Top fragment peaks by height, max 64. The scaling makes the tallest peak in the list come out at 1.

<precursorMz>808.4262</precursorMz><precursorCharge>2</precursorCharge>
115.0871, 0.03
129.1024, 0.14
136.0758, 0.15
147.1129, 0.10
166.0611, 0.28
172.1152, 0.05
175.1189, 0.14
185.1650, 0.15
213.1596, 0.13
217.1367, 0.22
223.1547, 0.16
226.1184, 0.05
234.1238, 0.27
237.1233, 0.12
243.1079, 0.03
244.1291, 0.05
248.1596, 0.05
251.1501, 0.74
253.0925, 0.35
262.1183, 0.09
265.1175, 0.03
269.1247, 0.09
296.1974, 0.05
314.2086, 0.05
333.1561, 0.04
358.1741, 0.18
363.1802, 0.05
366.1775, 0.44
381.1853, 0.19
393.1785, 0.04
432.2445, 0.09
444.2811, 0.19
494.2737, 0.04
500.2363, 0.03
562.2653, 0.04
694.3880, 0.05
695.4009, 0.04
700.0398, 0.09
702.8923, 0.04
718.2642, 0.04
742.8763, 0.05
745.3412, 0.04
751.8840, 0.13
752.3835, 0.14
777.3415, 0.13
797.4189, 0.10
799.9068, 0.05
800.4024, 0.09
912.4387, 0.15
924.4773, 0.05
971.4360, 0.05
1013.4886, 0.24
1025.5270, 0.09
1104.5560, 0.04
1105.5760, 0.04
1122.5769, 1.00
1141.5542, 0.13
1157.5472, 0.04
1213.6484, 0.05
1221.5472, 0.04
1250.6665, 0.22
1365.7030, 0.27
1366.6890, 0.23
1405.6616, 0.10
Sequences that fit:
- IHDKPTTEAITSFR (prob. 0.99)
Monoisotopic mass: 1614.8366 Da
Precursor error: +0.8 ppm
Observed mass: 1614.838 Da
Peak annotations: {"y10": 1122.5769, "b2": 251.1501, "b3": 366.1775, "internal HD": 253.0925, "y12": 1365.7030, "y11": 1250.6665, "internal HDK": 381.1853, "a2": 223.1547, "y13++ 13C": 752.3835, "y1": 175.1189, "y13++": 751.8840, "y9": 1025.5270, "y8": 924.4773, "y13-H2O++": 742.8763, "internal DK": 244.1291, "y6": 694.3880, "p-NH3++": 799.9068, "b4": 494.2737, "internal PTTEA": 500.2363}

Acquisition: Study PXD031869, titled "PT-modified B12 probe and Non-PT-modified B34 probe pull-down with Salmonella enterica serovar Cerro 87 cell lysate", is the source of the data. The analysed material came from Salmonella enterica subsp. enterica serovar Cerro. Recorded for this sample: strain: Cerro 87; material: cell lysate pull-down; medium: LB; treatment: PT-modified DNA probe B12 pull-down. The protease here was trypsin. Spectra were acquired on Q Exactive.